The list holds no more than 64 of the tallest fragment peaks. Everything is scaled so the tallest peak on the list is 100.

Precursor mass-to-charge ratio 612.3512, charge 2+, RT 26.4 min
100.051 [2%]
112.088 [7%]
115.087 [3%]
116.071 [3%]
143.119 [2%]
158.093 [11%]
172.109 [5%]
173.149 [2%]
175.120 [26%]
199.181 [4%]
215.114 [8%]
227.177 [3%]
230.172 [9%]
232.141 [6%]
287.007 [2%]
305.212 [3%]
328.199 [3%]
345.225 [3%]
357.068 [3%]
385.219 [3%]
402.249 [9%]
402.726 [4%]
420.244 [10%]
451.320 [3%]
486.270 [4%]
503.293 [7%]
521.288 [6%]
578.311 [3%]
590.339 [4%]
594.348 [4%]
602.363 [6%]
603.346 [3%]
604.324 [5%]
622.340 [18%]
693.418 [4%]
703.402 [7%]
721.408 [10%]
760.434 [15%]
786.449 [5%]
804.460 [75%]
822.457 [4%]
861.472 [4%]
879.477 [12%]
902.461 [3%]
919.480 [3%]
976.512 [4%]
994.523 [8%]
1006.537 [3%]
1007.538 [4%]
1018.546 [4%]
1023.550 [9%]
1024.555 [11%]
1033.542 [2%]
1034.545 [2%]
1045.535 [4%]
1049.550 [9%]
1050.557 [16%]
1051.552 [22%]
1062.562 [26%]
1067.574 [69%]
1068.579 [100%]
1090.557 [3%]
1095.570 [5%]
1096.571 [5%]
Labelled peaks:
- imm(R-NH3), 112.088
- y1-NH3, 158.093
- y1, 175.120
- y2-NH3, 215.114
- y2, 232.141
- y3-NH3, 328.199
- y3, 345.225
- y4-NH3, 385.219
- y4, 402.249
- b1, 420.244
- y5-NH3, 486.270
- y5, 503.293
- b2, 521.288
- a3, 594.348
- y6, 602.363
- p-H2O^2, 603.346
- b3-H2O, 604.324
- b3, 622.340
- y7, 703.402
- b4, 721.408
- y8-H2O, 786.449
- y8, 804.460
- b5, 822.457
- b6-H2O, 861.472
- b6, 879.477
Best match: (tmtpro)-DTTVTGLGR
Match confidence: 99%
Chemical formula: C45[13C]7H91N13[15N]2O18
Backbone bonds with an ion: 8 of 8
Order not shown by the fragments: none

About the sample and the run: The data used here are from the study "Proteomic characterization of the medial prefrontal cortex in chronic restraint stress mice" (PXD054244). Biological source: Mus musculus. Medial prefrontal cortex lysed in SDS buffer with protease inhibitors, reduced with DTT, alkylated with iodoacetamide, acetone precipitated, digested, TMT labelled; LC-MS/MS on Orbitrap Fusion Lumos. Recorded for this sample: material: medial prefrontal cortex. Peptides were generated by digestion with trypsin. What were the spectra measured on? Orbitrap Fusion Lumos.